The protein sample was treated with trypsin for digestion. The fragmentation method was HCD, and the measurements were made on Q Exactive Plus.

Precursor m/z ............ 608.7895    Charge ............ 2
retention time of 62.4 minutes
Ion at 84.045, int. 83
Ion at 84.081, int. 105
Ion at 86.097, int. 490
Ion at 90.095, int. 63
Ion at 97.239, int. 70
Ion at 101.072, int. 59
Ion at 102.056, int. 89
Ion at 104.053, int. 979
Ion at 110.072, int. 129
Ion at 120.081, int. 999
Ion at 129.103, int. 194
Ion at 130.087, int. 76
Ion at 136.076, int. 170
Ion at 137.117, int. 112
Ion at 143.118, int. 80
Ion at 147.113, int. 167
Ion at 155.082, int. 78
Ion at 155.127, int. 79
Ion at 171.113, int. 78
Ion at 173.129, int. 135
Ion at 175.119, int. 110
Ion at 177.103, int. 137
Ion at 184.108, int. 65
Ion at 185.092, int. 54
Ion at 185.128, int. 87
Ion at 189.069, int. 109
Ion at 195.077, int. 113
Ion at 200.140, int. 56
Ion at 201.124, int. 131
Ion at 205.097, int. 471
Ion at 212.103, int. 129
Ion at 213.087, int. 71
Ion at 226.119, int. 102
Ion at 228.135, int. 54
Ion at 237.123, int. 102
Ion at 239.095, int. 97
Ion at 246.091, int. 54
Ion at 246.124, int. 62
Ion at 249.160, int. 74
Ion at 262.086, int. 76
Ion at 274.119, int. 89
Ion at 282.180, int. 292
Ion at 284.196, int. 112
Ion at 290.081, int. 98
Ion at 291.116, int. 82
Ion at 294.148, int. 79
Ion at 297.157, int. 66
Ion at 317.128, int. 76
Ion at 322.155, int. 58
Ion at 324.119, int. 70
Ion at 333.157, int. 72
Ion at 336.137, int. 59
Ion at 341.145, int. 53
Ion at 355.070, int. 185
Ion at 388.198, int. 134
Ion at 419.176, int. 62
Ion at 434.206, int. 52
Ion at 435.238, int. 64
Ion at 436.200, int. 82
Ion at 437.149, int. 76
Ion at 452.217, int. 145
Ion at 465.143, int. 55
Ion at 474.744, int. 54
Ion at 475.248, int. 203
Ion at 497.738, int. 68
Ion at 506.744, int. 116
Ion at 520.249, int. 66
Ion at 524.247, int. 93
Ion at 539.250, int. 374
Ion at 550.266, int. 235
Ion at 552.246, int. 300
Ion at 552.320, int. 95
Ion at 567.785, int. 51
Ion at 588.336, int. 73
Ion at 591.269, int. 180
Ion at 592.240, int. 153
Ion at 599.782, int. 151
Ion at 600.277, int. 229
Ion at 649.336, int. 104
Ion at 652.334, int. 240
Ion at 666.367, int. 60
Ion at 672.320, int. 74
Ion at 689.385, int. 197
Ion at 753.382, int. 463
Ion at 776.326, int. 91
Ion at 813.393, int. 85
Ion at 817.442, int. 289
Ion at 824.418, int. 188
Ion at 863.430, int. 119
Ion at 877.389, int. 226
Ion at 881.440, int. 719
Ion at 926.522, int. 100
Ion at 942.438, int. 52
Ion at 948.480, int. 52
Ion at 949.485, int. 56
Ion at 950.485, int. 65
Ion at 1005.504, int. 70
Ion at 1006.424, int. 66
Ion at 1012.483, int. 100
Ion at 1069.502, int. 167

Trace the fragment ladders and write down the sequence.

Charge 2+ and m/z 608.7895 put the neutral mass of the precursor at 1215.564 Da.

The y series goes from the C-terminus, and its starting value is water plus a proton (19.018):
y1 147.113: +128.095 = K
y2 294.148: +147.035 = M(+15.99)
y4 452.217: +158.069 = a gap consistent with A + S, or G + T
y5 539.250: +87.033 = S
y6 652.334: +113.084 = L/I
y7 753.382: +101.048 = T
y8 824.418: +71.036 = A
y9 881.440: +57.022 = G
y10 1012.483: +131.043 = M
y11 1069.502: +57.019 = G
Gap between the last y ion and the whole peptide (MH+): 147.07 = F

b ions in order from the N-terminus, measured from a proton (1.007):
b2 205.097: +204.090 = a gap consistent with F + G
b3 336.137: +131.040 = M

From these steps alone: FGMGATLS<gap 158.069>M(ox)K. Leu and Ile weigh the same, so both are written L.

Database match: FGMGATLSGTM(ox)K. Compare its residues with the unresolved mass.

- GT: calculated 158.069, observed 158.069
Peptide mass: 1215.563 Da (calculated).

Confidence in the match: secure
Ion assignments: imm. F 120.081 | imm. M 104.053 | y9 881.440 | imm. L/I 86.097 | b2 205.097 | y7 753.382 | y5 539.250 | y9-CH4SO 817.442 | y6 652.334 | parent-NH3²⁺ 600.277 | y5-CH4SO 475.248 | y7-CH4SO 689.385 | y1-H2O 129.103 | y8 824.418 | y1 147.113 | y11 1069.502 | parent-H2O²⁺ 599.782 | y4 452.217 | a2 177.103 | internal-LS-CO 173.129 | internal-LS 201.124 | y9-H2O 863.430 | y10²⁺ 506.744 | internal-GM 189.069 | imm. K-NH3 84.081 | y10 1012.483 | y2 294.148 | internal-GMGA 317.128 | y1-NH3 130.087 | y6-CH4SO 588.336 | y11-CH4SO 1005.504 | y10-H2O²⁺ 497.738 | y10-CH4SO 13C2 950.485 | b3 336.137 | y10-CH4SO 13C 949.485 | internal-GMG 246.091 | y10-CH4SO²⁺ 474.744 | y4-H2O 434.206 | y10-CH4SO 948.480
Probably co-isolated: NPEC(nem)VDIM(ox)R/2 at m/z 609.27, with y1 175.119 | b2 212.103 | y2 322.155 | b3 341.145 | y3 435.238 | y4 550.266 | y5 649.336 | y6 877.389